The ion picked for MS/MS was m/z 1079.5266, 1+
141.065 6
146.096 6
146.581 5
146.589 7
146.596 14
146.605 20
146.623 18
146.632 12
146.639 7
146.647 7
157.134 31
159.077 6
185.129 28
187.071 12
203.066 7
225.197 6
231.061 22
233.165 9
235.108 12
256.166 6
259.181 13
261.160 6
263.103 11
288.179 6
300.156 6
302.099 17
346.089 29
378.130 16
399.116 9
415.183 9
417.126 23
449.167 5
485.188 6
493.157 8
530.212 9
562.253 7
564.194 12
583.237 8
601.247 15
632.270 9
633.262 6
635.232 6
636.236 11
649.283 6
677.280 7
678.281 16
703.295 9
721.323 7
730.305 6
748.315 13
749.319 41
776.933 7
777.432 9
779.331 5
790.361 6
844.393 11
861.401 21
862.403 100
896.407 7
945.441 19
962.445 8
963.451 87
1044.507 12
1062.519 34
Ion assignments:
ion	m/z
b2 +AL	185.129
b3 +A	256.166
b6 +DDD	601.247
b7 +F	748.315
b8 +L	861.401
b9 +T	962.445
b6-H2O	583.237
b7-H2O	730.305
a2	157.134
Ranking:
1) ALADDDFLTV [very high]
Modifications: none | Formula: C48H74N10O18 | Precursor mass error: +1.0 ppm | Intensity explained: 15% | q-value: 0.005 | Species: Homo sapiens | Order not fixed by the main ion series: A1-L2

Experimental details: Taxon: Homo sapiens. Sample details: run type: fraction series; strain: SK-N-MC expressing HLA-A*02:01; material: cells; health: Ewing sarcoma; treatment: untreated; extract: HLA class I peptides (bb7.2 immunoprecipitation); fraction: 7. Protease digestion: not performed. The peptides were measured on Orbitrap Fusion.